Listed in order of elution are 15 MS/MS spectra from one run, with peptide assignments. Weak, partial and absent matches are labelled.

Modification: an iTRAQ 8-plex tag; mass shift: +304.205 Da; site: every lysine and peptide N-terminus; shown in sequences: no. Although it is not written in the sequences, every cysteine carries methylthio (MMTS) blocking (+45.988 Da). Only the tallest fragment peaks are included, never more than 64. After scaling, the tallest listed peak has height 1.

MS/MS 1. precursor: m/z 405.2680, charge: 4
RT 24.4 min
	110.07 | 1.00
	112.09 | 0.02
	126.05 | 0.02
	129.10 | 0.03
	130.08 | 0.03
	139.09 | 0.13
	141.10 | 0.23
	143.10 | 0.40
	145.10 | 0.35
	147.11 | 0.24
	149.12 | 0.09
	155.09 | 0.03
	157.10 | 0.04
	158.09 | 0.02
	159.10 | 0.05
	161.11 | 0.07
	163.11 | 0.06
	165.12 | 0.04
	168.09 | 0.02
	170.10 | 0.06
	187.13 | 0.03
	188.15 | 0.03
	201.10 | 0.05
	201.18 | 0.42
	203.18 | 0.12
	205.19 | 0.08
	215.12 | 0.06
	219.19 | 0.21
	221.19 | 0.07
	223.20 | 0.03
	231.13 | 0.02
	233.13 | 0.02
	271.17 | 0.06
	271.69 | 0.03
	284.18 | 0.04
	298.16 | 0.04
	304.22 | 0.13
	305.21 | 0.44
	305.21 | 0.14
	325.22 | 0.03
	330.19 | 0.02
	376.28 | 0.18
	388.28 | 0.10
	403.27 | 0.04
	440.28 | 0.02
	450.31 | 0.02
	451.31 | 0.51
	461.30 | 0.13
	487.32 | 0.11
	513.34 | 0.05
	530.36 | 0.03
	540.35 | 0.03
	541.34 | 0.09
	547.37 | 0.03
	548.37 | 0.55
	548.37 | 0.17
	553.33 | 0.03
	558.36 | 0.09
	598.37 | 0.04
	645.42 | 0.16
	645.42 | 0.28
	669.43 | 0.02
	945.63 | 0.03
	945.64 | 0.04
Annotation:
y1: 451.31
y7++: 487.32
y2-NH3: 547.37
b3: 645.42
Possible identities:
1. NILAAPGILK, low, 40%

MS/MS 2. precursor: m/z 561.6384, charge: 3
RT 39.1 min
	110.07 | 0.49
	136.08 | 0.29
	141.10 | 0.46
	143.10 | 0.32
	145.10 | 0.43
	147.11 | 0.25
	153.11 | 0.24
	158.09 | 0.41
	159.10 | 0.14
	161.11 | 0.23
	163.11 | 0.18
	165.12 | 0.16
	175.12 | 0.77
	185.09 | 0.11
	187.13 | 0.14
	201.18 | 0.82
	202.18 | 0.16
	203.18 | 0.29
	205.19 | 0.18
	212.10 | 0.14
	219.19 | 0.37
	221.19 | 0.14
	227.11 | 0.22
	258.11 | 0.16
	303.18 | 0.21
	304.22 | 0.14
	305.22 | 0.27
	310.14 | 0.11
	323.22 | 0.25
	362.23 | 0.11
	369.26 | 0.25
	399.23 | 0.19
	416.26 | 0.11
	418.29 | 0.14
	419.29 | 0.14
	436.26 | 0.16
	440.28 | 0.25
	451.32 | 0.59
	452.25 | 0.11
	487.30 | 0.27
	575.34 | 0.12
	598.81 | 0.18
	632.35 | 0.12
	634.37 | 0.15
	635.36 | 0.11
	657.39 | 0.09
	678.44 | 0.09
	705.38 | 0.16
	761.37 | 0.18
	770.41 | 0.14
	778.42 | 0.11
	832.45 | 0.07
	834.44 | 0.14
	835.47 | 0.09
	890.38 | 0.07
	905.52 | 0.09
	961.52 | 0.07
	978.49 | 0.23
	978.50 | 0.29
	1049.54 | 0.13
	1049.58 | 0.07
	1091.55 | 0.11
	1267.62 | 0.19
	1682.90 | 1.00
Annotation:
y1-NH3: 158.09
y1: 175.12
y3: 303.18
y4-NH3: 399.23
y4: 416.26
b1: 436.26
y5: 487.30
b8++: 598.81
b3-NH3: 632.35
y6: 634.37
b4: 778.42
y8: 834.44
b6: 978.50
b7: 1049.54
y11: 1091.55
prec: 1682.90
Possible identities:
1. MRGEAEAFAIGAR, high, 99%
Molecular formula: C65[13C]7H119N22[15N]O21S | Matched intensity: 30% | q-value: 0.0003

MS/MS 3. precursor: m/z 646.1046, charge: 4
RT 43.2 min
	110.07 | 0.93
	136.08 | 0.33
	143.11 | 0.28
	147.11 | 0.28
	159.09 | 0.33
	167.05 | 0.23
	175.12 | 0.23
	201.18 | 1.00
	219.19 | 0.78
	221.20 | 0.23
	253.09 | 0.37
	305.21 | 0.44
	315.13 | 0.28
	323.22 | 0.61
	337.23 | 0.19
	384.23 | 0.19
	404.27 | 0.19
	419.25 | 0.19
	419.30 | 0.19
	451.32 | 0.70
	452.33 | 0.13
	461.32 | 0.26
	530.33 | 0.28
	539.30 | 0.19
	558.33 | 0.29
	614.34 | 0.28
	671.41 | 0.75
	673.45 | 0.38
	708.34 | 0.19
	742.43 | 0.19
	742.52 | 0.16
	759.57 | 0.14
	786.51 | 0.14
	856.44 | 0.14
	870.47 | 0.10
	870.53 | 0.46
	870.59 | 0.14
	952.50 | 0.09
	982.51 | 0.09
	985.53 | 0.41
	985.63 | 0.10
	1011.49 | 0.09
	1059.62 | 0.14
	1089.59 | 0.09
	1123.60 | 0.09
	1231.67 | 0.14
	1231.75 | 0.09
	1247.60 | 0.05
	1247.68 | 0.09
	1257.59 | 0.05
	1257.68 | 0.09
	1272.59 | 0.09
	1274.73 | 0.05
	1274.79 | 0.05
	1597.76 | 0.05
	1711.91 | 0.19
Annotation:
Imm-H: 110.07
y1: 175.12
int. DQA: 315.13
b3++: 337.23
b1: 461.32
b7++: 530.33
y5: 558.33
y6: 671.41
b13++: 856.44
y8: 870.53
b5-NH3: 870.59
y9: 985.53
b9: 1231.67
b13: 1711.91
Possible identities:
1. RIVITGDGDIDHDQALAQAIR, fairly high, 90%
Molecular formula: C103[13C]7H185N34[15N]O36 | Matched intensity: 33% | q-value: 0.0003

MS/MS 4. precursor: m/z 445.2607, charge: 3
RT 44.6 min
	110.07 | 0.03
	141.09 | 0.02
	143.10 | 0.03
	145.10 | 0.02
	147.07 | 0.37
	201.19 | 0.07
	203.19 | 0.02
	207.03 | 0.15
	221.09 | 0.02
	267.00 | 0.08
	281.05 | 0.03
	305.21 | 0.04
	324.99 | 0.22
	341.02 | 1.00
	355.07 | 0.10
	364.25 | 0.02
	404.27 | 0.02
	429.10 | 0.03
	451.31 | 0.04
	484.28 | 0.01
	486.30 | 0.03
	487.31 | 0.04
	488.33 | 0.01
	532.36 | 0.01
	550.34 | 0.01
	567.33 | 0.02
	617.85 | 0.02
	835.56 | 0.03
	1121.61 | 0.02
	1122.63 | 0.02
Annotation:
Imm-H: 110.07
y1: 451.31
Possible identities:
1. EPGGTHK, low, 60%

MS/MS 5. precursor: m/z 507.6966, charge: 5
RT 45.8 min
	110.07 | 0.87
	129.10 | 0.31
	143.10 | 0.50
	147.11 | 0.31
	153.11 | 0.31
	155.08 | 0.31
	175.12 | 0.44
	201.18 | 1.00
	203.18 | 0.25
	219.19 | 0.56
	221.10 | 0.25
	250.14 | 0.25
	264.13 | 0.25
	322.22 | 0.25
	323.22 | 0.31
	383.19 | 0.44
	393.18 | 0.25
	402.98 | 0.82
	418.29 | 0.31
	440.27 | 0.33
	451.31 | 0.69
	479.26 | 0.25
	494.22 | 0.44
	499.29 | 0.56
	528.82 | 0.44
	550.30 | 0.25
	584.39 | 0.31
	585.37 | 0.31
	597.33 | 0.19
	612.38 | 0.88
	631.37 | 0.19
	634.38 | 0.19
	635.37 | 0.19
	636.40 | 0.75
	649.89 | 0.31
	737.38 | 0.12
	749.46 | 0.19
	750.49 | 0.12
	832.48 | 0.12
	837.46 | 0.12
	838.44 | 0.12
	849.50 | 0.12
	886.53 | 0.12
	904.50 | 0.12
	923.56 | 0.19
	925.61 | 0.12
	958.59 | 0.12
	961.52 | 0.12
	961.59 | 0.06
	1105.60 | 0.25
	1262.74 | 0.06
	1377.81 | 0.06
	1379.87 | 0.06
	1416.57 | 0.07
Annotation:
Imm-H: 110.07
b2++: 250.14
y1: 451.31
int. IVEH: 479.26
b2: 499.29
b3: 612.38
y3: 636.40
y9++: 649.89
y4: 749.46
y5: 886.53
y14-H2O++: 904.50
b8-H2O: 1105.60
Possible identities:
1. HGLPPSETIAIVEHINAK, fairly high, 90%
Molecular formula: C100[13C]14H188N30[15N]2O32 | Matched intensity: 32% | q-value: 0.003

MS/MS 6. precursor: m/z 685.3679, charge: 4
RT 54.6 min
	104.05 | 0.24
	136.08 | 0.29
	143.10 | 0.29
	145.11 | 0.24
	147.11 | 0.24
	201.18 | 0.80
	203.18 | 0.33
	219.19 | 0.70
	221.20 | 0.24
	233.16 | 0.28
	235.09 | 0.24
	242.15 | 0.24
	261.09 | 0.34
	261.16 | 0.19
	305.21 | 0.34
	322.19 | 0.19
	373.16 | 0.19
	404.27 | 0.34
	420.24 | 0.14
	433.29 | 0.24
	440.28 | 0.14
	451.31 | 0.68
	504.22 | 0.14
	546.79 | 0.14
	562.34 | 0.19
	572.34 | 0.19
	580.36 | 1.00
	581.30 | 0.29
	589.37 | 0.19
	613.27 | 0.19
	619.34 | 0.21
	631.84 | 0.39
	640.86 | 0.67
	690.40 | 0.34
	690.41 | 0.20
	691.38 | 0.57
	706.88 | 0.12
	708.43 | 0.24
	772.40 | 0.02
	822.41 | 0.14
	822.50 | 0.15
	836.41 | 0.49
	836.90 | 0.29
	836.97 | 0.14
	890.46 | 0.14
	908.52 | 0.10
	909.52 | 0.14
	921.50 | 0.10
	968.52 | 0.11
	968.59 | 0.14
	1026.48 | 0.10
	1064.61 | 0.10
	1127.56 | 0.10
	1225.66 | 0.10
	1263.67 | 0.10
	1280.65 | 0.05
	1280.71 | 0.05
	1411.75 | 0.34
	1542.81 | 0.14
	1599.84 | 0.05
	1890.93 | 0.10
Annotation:
Imm-M: 104.05
b3-NH3++: 322.19
y1: 451.31
b2-NH3: 572.34
y2: 580.36
b2: 589.37
b9-H2O++: 631.84
b9++: 640.86
y3-H2O: 690.41
y3-NH3: 691.38
y3: 708.43
b12++: 836.41
b5: 908.52
b9-NH3: 1263.67
b9: 1280.71
b10: 1411.75
y10-NH3: 1542.81
Possible identities:
1. RQAFTPSSTMMEVFLQEK, fairly high, 90%
Molecular formula: C107[13C]14H196N30[15N]2O35S2 | Matched intensity: 38% | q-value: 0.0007

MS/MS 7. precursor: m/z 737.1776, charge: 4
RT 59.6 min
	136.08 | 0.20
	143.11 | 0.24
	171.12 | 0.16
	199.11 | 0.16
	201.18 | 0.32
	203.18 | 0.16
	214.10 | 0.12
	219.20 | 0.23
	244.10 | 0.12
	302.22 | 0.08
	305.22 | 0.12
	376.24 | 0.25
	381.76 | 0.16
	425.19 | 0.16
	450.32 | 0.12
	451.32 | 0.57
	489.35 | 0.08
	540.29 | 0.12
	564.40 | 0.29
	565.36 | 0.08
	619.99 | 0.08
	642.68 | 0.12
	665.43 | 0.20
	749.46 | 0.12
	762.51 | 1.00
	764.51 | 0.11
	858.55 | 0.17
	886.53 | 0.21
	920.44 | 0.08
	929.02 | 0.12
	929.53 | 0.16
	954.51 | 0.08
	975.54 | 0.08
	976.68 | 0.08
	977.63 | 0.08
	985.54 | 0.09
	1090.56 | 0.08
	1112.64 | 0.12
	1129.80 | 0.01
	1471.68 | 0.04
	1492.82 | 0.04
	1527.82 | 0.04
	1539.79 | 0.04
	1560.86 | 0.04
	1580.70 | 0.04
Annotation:
b1: 376.24
y1: 451.32
y2: 564.40
y8-NH3++: 565.36
y4: 762.51
a5: 858.55
b5: 886.53
b15++: 985.54
b7: 1112.64
Possible identities:
1. AIFLHPEPFSIENGLLTPTLK, fairly high, 90%
Molecular formula: C125[13C]14H221N31[15N]2O36 | Matched intensity: 39% | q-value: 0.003

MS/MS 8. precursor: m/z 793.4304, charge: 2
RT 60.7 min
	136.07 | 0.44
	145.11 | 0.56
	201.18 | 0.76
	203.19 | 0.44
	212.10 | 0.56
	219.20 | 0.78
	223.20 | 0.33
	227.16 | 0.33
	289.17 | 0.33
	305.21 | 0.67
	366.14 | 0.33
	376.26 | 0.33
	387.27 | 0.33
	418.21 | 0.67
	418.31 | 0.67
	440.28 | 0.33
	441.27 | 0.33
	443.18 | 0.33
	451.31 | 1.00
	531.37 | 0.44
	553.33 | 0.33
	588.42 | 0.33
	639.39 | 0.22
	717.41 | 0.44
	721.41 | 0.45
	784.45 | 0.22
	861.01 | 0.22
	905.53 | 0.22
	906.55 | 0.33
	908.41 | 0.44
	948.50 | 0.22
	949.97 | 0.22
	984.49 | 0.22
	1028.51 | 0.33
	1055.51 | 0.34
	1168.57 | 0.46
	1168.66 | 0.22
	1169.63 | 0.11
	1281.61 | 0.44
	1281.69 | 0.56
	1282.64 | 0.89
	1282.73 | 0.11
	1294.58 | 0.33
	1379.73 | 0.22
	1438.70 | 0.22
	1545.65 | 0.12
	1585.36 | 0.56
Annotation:
y2: 289.17
y3: 418.21
b5: 906.55
y7: 908.41
y8: 1055.51
y9: 1168.57
b7: 1168.66
Possible identities:
1. LLFEVFDENR, fairly high, 90%
Molecular formula: C66[13C]7H112N17[15N]O21 | Matched intensity: 15% | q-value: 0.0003

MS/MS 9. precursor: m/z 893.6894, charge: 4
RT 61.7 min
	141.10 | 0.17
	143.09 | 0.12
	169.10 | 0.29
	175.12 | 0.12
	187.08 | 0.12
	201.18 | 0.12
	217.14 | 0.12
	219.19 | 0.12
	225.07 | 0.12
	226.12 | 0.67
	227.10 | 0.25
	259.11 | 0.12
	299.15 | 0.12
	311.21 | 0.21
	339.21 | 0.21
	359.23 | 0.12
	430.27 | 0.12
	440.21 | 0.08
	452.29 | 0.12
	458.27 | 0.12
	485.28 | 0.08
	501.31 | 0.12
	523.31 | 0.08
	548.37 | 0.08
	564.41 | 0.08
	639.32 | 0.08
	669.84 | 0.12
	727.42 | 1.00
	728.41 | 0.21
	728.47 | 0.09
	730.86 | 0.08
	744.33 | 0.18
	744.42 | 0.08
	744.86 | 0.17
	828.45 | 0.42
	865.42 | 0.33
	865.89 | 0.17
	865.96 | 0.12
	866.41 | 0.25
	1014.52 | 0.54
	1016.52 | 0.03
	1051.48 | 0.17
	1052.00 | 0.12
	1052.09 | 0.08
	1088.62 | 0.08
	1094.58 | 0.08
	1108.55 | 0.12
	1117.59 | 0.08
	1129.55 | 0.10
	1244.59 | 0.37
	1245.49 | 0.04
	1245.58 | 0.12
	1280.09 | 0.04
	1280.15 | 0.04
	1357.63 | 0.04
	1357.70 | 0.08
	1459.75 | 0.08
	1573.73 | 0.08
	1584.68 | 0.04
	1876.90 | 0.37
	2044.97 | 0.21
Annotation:
int. PA-CO: 141.10
int. PA: 169.10
y1: 175.12
y3: 359.23
y4: 430.27
int. PEAAA: 440.21
y5: 501.31
b9++: 669.84
y7: 727.42
b10++: 744.33
y8: 828.45
b12++: 865.42
y10: 1014.52
y11: 1129.55
y12: 1244.59
b13: 1876.90
b15: 2044.97
Possible identities:
1. QFRPPMGGYCIEFPAGLIDDGETPEAAALR, fairly high, 90%
Molecular formula: C151[13C]7H243N40[15N]O47S3 | Matched intensity: 46% | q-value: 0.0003

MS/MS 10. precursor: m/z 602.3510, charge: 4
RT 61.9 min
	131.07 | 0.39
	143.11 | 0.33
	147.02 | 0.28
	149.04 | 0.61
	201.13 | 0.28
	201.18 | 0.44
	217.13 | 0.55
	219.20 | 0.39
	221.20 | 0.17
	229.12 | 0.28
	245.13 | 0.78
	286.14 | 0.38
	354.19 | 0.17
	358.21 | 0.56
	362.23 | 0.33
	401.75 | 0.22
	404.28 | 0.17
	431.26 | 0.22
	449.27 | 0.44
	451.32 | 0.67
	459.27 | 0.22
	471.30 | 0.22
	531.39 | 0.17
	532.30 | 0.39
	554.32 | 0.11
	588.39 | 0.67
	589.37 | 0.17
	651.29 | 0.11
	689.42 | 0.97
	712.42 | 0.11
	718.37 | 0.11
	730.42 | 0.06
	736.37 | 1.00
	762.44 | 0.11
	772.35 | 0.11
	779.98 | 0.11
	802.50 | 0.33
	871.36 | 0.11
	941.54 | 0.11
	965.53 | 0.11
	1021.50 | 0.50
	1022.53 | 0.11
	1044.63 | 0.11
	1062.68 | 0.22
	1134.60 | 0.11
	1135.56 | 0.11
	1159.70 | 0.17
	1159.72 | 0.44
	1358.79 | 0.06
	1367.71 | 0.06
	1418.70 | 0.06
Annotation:
int. LDG: 286.14
int. LPF: 358.21
b1: 362.23
y4++: 401.75
b2-H2O: 431.26
b2: 449.27
y1: 451.32
b3-H2O: 532.30
y2: 588.39
y3: 689.42
b5-H2O: 718.37
b5: 736.37
y4: 802.50
b8: 1021.50
y6: 1062.68
b9: 1134.60
y7: 1159.72
Possible identities:
1. GSTADLDGLLPFLLTHK, high, 99%
Molecular formula: C96[13C]14H180N26[15N]2O31 | Matched intensity: 51% | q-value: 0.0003

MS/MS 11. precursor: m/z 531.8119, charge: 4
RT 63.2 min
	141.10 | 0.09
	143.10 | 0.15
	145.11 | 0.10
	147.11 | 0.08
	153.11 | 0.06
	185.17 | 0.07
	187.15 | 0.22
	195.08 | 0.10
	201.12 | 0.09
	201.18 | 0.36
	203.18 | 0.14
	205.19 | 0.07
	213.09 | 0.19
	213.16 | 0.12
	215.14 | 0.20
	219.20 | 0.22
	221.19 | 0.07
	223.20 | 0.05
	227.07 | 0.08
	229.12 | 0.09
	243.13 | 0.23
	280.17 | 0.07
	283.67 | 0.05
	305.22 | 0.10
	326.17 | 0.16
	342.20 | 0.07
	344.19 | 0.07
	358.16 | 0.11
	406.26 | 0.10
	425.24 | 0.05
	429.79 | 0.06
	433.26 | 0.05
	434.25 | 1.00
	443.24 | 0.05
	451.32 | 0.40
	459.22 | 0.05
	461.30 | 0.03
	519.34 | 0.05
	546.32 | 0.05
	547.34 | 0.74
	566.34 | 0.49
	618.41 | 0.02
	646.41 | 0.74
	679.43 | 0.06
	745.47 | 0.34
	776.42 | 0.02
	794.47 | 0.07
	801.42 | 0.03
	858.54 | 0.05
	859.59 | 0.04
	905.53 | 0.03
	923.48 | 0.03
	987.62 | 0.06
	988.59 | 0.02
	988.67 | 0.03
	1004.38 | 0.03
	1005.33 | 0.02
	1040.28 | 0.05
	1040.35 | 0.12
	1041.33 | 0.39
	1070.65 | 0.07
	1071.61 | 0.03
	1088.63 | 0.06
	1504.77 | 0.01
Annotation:
int. DI-CO: 201.12
int. IV: 213.16
int. DI: 229.12
int. LE: 243.13
y2++: 283.67
int. VLE: 342.20
int. LED: 358.16
a1: 406.26
b1: 434.25
y1: 451.32
a2: 519.34
b2: 547.34
y2: 566.34
a3: 618.41
b3: 646.41
y3: 679.43
b4: 745.47
y4: 794.47
b6: 987.62
b7-H2O: 1070.65
Possible identities:
1. EIVVLETLEDIDK, high, 99%
Molecular formula: C81[13C]14H162N20[15N]2O31 | Matched intensity: 56% | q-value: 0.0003

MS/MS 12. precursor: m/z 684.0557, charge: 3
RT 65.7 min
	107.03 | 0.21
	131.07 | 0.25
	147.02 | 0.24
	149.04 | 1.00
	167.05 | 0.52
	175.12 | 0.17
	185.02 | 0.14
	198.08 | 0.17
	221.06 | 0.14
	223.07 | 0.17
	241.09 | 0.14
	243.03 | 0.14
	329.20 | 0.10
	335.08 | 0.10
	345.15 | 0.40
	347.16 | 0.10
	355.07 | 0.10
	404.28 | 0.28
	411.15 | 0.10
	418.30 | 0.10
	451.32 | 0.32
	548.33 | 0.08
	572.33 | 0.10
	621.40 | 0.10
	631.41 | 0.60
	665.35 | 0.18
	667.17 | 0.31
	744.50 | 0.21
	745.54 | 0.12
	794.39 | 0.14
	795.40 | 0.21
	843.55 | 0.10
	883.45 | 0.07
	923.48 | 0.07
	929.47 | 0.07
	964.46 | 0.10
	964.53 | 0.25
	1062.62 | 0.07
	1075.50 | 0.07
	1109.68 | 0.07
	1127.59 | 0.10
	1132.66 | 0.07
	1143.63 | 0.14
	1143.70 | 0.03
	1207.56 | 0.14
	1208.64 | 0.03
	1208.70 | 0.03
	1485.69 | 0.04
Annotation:
y1: 175.12
b1: 404.28
b4: 631.41
b5: 744.50
b6: 843.55
y8: 964.53
Possible identities:
1. VVGALVDQGIFEELTR, fairly high, 90%
Molecular formula: C85[13C]7H152N23[15N]O28 | Matched intensity: 19% | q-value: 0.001

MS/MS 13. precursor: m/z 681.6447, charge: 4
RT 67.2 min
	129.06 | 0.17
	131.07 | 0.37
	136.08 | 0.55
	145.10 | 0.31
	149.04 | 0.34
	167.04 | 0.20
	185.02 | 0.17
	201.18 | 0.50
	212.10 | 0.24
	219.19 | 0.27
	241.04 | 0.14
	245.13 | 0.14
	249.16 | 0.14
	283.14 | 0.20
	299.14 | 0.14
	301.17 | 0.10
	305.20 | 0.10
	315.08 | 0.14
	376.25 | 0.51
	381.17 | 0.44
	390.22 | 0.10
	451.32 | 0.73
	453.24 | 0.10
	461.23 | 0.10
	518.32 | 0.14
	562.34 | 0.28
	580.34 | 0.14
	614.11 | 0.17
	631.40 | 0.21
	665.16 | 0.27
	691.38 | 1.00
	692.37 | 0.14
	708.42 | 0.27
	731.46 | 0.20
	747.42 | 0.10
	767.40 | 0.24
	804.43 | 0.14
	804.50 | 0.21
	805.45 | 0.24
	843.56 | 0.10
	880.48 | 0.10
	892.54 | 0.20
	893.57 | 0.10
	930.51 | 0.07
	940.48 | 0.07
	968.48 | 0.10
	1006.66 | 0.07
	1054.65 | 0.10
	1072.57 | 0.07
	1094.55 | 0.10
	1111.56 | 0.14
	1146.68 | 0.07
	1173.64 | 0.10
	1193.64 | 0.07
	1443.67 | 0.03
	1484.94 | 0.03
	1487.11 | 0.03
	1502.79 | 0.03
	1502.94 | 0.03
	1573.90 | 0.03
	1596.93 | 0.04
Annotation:
Imm-Y: 136.08
b1: 376.25
y1: 451.32
b3: 691.38
y3: 708.42
y5: 892.54
b7: 1111.56
Possible identities:
1. AWELYGSPNALVLLIAQEK, fairly high, 90%
Molecular formula: C113[13C]14H203N29[15N]2O34 | Matched intensity: 29% | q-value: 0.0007

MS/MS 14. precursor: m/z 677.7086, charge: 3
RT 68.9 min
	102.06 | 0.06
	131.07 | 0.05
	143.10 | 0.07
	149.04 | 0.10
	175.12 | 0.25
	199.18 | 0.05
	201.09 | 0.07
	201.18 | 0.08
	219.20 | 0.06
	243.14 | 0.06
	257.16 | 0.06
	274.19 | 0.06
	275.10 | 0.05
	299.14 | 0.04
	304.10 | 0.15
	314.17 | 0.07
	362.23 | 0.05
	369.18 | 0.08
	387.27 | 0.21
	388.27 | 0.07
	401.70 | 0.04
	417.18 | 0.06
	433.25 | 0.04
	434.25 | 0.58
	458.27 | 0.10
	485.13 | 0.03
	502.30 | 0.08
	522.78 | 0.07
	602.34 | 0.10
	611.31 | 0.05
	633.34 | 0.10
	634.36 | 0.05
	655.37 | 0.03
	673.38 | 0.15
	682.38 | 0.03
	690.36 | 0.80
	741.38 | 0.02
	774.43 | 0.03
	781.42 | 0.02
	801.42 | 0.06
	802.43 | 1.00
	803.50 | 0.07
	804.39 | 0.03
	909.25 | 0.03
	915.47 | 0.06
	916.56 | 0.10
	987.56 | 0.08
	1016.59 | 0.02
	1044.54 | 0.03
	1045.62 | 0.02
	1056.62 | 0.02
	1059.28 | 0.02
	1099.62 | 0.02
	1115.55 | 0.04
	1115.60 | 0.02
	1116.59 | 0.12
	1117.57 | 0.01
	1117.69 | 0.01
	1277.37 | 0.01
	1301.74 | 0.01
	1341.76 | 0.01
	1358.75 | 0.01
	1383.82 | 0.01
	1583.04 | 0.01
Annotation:
y1: 175.12
y4-NH3++: 243.14
y2-NH3: 257.16
y2: 274.19
int. GMD: 304.10
y3: 387.27
b1: 434.25
y4: 502.30
b3: 602.34
int. PAAEIE: 611.31
y5: 633.34
b4-H2O: 655.37
b4: 673.38
y6: 690.36
a5: 774.43
b5: 802.43
y9: 987.56
b7: 1044.54
b8: 1115.60
y10: 1116.59
b10: 1341.76
y12: 1358.75
Possible identities:
1. EPAAEIEALLGMDLVR, high, 99%
Molecular formula: C82[13C]7H151N22[15N]O28S | Matched intensity: 67% | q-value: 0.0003

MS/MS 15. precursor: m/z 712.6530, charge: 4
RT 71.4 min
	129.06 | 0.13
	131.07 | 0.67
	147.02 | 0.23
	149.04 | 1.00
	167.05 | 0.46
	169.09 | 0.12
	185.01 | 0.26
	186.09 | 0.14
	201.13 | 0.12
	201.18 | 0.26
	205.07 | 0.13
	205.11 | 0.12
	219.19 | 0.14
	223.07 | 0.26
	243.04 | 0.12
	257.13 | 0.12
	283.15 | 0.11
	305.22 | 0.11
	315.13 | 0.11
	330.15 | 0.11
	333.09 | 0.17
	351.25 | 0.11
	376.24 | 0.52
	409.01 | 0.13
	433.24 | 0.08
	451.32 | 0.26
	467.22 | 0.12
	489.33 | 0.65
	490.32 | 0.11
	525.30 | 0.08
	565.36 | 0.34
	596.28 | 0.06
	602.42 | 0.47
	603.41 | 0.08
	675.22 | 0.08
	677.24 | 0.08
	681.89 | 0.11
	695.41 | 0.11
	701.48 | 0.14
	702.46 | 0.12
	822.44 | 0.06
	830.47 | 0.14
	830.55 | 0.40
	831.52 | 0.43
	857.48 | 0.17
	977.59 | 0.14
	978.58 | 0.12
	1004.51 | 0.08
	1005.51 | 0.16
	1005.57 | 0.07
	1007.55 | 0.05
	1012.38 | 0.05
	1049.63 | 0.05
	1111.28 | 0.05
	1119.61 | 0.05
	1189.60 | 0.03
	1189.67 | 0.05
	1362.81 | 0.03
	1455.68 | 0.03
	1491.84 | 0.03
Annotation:
int. NAA: 257.13
y1: 451.32
b2: 489.33
y2: 565.36
b3: 602.42
b4: 701.48
b6: 977.59
Possible identities:
1. AIIVEFAQQGLNAALFYENK, fairly high, 90%
Molecular formula: C118[13C]14H207N31[15N]2O36 | Matched intensity: 20% | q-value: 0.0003

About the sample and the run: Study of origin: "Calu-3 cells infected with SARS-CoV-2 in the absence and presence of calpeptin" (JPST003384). Species of origin: Homo sapiens. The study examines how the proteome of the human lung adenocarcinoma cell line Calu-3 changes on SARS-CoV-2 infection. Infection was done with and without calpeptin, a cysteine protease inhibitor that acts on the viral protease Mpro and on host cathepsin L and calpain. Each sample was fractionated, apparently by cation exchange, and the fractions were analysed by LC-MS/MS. Conditions of this sample: strain: Calu-3; material: cells. The proteins had been digested by trypsin. The measurements were made on TripleTOF 5600.